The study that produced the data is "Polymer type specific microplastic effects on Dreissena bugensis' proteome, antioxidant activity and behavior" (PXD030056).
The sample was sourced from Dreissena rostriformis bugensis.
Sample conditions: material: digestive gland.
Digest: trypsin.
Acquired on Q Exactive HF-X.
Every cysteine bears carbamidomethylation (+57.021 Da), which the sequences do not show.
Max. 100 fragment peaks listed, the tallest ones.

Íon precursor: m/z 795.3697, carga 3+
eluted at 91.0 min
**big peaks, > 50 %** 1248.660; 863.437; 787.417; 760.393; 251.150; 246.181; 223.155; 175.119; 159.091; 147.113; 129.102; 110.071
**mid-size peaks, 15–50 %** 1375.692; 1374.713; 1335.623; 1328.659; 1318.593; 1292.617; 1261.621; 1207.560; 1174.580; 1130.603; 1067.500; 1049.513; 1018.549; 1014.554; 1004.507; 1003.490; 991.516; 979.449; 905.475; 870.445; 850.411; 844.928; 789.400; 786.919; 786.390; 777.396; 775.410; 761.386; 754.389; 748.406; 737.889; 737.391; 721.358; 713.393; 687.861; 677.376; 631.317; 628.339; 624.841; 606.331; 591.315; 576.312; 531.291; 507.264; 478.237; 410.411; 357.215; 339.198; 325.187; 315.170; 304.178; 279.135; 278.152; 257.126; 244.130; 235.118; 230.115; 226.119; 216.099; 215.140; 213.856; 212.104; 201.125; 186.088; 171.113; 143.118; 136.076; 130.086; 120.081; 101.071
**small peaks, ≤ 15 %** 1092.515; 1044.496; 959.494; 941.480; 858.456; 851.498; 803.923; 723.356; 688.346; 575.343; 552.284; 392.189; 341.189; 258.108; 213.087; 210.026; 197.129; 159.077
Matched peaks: 147.113 -> y1 | 278.152 -> y2 | 478.237 -> y4 | 721.358 -> y6 | 850.411 -> y7 | 979.449 -> y8 | 1092.515 -> y9 | 1207.560 -> y10 | 1335.623 -> y11 | 1067.500 -> y19^2 | 251.150 -> b2 | 507.264 -> b5 | 606.331 -> b6 | 677.376 -> b7 | 748.406 -> b8 | 863.437 -> b9 | 1049.513 -> b10 | 1292.617 -> b12 | 129.102 -> y1-18 | 130.086 -> y1-17 | 1318.593 -> y11-17 | 304.178 -> b3-18 | 223.155 -> a2 | 257.126 -> internal-AGQ | 258.108 -> internal-AAD | 315.170 -> internal-KDA | 101.071 -> imm Q | 110.071 -> imm H | 159.091 -> imm W
Best match: HLAGQVAADWQDLEEKDAEMK
Match probability: 90%
Theoretical neutral mass: 2383.1114 Da
Error: -10.1 ppm
Bonds covered: 15 of 20
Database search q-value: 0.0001
Protein match: RPN1 N-terminal domain-containing protein (DPMN_010339, A0A9D4S0V8)
Protein positions: 143-163
Stretches of unproven order: H1-L2, A3-Q5, K16-D17, A18-E19